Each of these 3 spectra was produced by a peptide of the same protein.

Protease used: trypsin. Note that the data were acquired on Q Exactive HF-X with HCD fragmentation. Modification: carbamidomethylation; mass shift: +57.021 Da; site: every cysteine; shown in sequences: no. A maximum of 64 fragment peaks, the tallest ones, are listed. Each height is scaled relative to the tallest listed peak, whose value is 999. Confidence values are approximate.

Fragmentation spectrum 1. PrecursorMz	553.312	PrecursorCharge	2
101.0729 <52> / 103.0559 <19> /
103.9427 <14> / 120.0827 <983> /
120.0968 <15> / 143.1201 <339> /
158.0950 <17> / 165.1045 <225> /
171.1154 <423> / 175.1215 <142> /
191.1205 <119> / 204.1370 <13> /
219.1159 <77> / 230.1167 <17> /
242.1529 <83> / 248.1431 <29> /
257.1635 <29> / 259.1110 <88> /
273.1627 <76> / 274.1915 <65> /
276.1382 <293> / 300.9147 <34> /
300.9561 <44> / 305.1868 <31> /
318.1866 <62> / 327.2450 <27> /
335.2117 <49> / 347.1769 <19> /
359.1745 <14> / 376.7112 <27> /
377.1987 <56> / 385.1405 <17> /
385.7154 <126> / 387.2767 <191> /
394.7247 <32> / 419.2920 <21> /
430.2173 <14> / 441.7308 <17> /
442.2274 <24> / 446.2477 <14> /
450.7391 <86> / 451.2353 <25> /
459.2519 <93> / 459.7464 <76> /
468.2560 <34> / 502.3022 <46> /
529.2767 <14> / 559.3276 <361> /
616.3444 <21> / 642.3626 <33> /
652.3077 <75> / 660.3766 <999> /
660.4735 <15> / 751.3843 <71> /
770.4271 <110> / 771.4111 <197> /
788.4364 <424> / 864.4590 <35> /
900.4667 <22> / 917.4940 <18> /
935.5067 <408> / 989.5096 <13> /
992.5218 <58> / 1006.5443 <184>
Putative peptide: VAFQTGDIVR (high)
Annotated peaks: imm(Q) = 101.0729, imm(F) = 120.0827, a_2 = 143.1201, y_1-NH3 = 158.0950, b_2 = 171.1154, y_1 = 175.1215, int(AF-CO) = 191.1205, int(AF) = 219.1159, int(QT) = 230.1167, int(FQ-CO) = 248.1431, y_2-NH3 = 257.1635, y_2 = 274.1915, int(FQ) = 276.1382, b_3 = 318.1866, int(AFQ) = 347.1769, y_7-H2O 2+ = 385.7154, y_3 = 387.2767, y_7 2+ = 394.7247, b_4 = 446.2477, y_8-H2O 2+ = 459.2519, y_8-NH3 2+ = 459.7464, y_8 2+ = 468.2560, y_4 = 502.3022, y_5 = 559.3276, y_6-H2O = 642.3626, y_6 = 660.3766, y_7-H2O = 770.4271, y_7-NH3 = 771.4111, y_7 = 788.4364, y_8-H2O = 917.4940, y_8 = 935.5067, y_9-NH3 = 989.5096, y_9 = 1006.5443
Looks chimeric with: IGALVSMETGK (2+, m/z 553.31): y_2 = 204.1370, b_3 = 242.1529, y_3 = 305.1868, y_6 = 652.3077, y_8 = 864.4590, y_10 = 992.5218

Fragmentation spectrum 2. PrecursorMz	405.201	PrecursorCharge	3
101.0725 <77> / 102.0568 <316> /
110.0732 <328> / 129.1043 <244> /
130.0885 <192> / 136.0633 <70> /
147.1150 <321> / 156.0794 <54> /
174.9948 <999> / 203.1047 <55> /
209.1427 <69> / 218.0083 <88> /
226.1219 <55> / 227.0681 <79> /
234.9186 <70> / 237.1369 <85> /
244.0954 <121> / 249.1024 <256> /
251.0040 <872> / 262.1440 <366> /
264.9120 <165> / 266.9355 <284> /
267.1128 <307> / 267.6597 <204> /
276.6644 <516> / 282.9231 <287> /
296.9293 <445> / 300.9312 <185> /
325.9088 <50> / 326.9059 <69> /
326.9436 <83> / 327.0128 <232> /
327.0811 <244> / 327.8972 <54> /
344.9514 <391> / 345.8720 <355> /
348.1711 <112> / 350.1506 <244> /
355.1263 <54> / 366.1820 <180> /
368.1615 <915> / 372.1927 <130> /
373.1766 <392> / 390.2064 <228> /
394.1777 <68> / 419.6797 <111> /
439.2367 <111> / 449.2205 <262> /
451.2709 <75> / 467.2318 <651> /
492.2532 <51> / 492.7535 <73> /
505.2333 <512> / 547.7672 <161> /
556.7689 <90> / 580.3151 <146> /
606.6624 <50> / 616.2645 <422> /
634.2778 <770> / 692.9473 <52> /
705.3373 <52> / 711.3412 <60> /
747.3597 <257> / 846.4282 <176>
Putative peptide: TEHVIEDQDK (high)
Annotated peaks: imm(Q) = 101.0725, imm(E) = 102.0568, imm(H) = 110.0732, y_1-H2O = 129.1043, y_1-NH3 = 130.0885, y_1 = 147.1150, a_2 = 203.1047, int(HV-CO) = 209.1427, int(HV) = 237.1369, int(DQ) = 244.0954, int(EH-H2O) = 249.1024, y_2 = 262.1440, int(EH) = 267.1128, int(EHV-H2O) = 348.1711, b_3-H2O = 350.1506, int(EHV) = 366.1820, b_3 = 368.1615, y_3-H2O = 372.1927, y_3-NH3 = 373.1766, y_3 = 390.2064, a_4 = 439.2367, b_4-H2O = 449.2205, b_4 = 467.2318, y_8 2+ = 492.2532, y_4 = 505.2333, y_9-H2O 2+ = 547.7672, y_9 2+ = 556.7689, b_5 = 580.3151, y_5-H2O = 616.2645, y_5 = 634.2778, y_6 = 747.3597, y_7 = 846.4282

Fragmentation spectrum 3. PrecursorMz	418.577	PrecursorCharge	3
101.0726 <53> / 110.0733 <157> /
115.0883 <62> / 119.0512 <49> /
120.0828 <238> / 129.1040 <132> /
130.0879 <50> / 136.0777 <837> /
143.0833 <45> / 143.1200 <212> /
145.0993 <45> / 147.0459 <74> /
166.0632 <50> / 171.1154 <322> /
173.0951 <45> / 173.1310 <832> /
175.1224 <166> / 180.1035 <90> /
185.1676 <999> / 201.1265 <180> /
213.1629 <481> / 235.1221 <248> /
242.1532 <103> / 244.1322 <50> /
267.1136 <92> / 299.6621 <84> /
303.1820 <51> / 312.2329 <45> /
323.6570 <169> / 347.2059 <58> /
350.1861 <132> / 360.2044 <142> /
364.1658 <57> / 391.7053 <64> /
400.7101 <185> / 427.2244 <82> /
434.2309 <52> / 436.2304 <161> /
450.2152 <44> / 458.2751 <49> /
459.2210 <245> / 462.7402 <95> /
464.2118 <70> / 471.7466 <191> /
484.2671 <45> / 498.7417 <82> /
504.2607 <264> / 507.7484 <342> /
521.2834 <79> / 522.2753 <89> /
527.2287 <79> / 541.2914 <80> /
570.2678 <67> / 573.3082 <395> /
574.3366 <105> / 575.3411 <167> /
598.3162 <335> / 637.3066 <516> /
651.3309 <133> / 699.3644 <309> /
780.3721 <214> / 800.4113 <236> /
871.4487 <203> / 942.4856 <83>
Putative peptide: VIVAATTGGHTAR (high)
Annotated peaks: imm(H) = 110.0733, y_1 = 175.1224, a_2 = 185.1676, b_2 = 213.1629, int(VAA) = 242.1532, int(AAT) = 244.1322, y_6 2+ = 299.6621, b_3 = 312.2329, y_3 = 347.2059, y_7 2+ = 350.1861, y_8-H2O 2+ = 391.7053, y_8 2+ = 400.7101, y_9-H2O 2+ = 427.2244, y_9 2+ = 436.2304, y_10-H2O 2+ = 462.7402, y_10 2+ = 471.7466, y_4 = 484.2671, y_11 2+ = 521.2834, y_5 = 541.2914, y_6 = 598.3162, y_7 = 699.3644, y_8 = 800.4113, y_9 = 871.4487, y_10 = 942.4856

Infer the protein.
Pyruvate kinase (pyk, A0A1D2LXA8, Brochothrix thermosphacta).

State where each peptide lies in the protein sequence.
VAFQTGDIVR (83-92), TEHVIEDQDK (336-345), VIVAATTGGHTAR (375-387).

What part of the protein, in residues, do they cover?
33 of its 474 residues (7%).